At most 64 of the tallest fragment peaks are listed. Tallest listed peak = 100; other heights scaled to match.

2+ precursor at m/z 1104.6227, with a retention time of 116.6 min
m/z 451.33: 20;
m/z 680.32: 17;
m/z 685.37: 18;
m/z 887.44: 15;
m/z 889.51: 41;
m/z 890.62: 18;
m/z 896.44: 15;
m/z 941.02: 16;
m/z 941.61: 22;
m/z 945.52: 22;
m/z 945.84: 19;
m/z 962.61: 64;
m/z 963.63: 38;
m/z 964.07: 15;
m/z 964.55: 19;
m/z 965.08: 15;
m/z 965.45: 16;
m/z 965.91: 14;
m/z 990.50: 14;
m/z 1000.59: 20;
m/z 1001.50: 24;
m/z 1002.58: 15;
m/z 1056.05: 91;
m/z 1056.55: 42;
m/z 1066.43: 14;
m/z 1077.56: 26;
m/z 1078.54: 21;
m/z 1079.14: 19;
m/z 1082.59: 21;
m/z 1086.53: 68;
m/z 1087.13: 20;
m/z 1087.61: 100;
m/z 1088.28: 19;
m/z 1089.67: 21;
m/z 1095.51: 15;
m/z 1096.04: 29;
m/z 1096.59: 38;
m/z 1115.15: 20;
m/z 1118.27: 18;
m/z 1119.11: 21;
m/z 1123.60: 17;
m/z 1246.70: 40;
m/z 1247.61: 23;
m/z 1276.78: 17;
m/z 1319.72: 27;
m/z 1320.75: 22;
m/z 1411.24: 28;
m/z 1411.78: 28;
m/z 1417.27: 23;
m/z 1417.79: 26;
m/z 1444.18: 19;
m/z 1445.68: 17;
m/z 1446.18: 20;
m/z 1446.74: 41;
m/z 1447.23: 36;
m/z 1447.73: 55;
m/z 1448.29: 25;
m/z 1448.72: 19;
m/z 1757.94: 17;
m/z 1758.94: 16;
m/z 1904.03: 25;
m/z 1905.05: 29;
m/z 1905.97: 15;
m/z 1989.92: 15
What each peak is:
  451.33 y1
  889.51 b5
  890.62 b5+i
  945.52 y6-NH3
  962.61 y6
  963.63 y6+i
  1002.58 b6
  1077.56 y7
  1078.54 y7+i
  1095.51 parent-H2O^2
  1096.59 parent-NH3^2
  1246.70 b8
  1247.61 b8+i
  1319.72 y9
  1320.75 y9+i
  1417.79 y10-NH3
  1757.94 b13
  1758.94 b13+i
Plausible peptides:
  NK[iTRAQ8plex]LNDLEDALQQAK[iTRAQ8plex] (more likely than not)
Observed mass: 2207.231 Da

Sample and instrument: Species of origin: Homo sapiens. The sample: material: brain frontal lobe extract; clinical group: non-dementia postmortem; extract: streptavidin affinity capture eluate with biotinylated somatostatin peptide baits; mixed baits: SST28, SST14, SST14Δ7–10 control. Digestion: trypsin. Instrument and fragmentation method: Orbitrap Fusion ETD, CID. Fragment m/z values are accurate only to about 0.5.